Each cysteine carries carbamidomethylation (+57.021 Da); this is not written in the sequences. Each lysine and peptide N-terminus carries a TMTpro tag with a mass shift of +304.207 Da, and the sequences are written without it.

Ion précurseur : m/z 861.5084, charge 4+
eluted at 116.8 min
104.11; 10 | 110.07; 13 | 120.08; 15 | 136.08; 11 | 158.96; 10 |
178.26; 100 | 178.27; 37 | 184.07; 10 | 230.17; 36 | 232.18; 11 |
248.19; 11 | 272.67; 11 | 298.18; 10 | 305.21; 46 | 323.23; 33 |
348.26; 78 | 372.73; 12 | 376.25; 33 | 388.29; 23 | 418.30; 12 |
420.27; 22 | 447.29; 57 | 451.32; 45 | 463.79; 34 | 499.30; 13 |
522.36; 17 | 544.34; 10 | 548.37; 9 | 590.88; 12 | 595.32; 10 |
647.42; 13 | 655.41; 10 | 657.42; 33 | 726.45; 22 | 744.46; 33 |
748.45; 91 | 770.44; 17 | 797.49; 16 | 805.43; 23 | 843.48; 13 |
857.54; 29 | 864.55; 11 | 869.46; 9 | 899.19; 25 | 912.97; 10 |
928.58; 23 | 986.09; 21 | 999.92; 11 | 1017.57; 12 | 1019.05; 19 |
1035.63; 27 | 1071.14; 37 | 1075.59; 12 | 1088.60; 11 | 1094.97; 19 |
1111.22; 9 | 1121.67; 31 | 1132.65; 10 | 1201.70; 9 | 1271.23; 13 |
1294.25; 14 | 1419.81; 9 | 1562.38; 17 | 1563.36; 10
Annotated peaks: nothing assigned
Peptide: not identified

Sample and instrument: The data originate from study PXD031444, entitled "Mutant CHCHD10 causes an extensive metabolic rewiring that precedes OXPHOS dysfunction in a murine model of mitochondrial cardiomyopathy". The sample originates from Mus musculus. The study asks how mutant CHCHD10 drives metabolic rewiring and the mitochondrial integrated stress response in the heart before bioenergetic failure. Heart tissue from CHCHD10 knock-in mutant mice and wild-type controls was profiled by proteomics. The proteins were cleaved with trypsin. Fragmentation: HCD; instrument: Orbitrap Fusion Lumos.